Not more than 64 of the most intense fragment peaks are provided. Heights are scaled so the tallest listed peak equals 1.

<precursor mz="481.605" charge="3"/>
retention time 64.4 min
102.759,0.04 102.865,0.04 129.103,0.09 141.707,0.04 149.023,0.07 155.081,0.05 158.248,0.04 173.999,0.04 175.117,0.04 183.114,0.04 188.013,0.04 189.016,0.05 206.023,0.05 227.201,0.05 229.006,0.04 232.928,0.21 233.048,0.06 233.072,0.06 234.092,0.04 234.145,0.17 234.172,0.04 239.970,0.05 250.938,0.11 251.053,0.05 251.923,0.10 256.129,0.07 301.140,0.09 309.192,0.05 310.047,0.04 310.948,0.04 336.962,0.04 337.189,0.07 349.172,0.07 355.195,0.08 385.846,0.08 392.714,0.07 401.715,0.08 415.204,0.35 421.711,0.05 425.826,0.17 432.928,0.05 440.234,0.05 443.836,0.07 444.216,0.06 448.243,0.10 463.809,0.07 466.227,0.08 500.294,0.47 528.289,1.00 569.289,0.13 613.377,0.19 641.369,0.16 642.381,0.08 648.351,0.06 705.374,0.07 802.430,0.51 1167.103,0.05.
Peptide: RSGNILPGTVVDSK, 0.99
Theoretical neutral mass: 1441.7889 Da | Intensity explained: 61% | Bond coverage: 8 of 13 | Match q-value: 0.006 | Precursor neutral mass: 1441.793 Da | Order not shown by the fragments: R1-N4, T9-V10, S13-K14
Annotated peaks: y1-H2O = 129.103; int PG = 155.081; y2 = 234.145; int PGT = 256.129; y3 = 349.172; int PGTV = 355.195; y8-H2O++ = 392.714; y8++ = 401.715; b4 = 415.204; b9-NH3++ = 440.234; y4 = 448.243; a5 = 500.294; b5 = 528.289; int PGTVVD = 569.289; a6 = 613.377; b6 = 641.369; y6 = 648.351; y7 = 705.374; y8 = 802.430

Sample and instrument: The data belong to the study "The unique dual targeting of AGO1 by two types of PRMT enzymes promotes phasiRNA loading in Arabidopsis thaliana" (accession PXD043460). Taxon: Arabidopsis thaliana. Sample conditions: extract: in-gel trypsin digest. Digestion: trypsin. Mass spectrometer: Q Exactive.